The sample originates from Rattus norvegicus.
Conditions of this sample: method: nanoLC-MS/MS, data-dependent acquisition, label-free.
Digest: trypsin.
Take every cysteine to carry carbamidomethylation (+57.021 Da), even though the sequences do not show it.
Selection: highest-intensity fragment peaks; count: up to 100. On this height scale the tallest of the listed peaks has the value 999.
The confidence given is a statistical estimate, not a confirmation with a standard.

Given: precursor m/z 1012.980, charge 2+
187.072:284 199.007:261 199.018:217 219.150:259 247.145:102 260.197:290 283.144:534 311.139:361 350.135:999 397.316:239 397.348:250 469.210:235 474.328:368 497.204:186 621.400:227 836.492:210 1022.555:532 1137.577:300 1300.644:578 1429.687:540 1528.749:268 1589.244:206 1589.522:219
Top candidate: GEYFVEYDGENTFTILK
Conf.: 99%
Modifications: none
Share of listed intensity explained: 82%
Specificity: one end was not made by the enzyme
Interpreted peaks:
- 187.072: b2
- 219.150: internal FV-CO
- 247.145: internal FV
- 260.197: y2
- 283.144: internal YF-CO
- 311.139: internal YF
- 350.135: b3
- 469.210: a4
- 474.328: y4
- 497.204: b4
- 621.400: y5
- 836.492: y7
- 1022.555: y9
- 1137.577: y10
- 1300.644: y11
- 1429.687: y12
- 1528.749: y13